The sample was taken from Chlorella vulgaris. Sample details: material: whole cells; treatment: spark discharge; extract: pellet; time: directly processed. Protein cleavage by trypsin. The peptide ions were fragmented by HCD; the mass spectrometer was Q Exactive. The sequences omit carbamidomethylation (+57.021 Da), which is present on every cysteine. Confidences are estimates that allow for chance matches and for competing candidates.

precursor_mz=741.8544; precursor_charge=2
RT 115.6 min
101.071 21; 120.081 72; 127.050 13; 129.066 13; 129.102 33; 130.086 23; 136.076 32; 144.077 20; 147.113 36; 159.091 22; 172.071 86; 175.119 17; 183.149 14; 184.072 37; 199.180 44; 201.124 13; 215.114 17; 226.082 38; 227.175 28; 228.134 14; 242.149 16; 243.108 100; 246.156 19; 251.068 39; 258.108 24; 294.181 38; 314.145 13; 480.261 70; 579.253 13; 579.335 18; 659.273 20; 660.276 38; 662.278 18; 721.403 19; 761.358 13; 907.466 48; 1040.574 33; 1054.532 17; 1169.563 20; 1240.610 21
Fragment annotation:
b3 243.108
b2 172.071
imm(F) 120.081
y3 480.261
y8 907.466
b3-NH3 226.082
y2 294.181
y1 147.113
y1-H2O 129.102
internal-AAD 258.108
y1-NH3 130.086
imm(W) 159.091
y11 1240.610
internal-GA-CO 101.071
a2 144.077
y10 1169.563
y6 721.403
y9 1054.532
a3 215.114
internal-AAV 242.149
internal-GA 129.066
b4 314.145
Suggested sequence: NGAADFGEAAVWFK - 99%
PTMs: none
Monoisotopic mass: 1481.6939 Da
Share of listed intensity explained: 64%
Backbone bonds with an ion: 9 of 13
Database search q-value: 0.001
Protein match: Chlorophyll a-b binding protein, chloroplastic (D9Q98_002614, A0A9D4YZI8)
Location: 105-118
Taxon: Chlorella vulgaris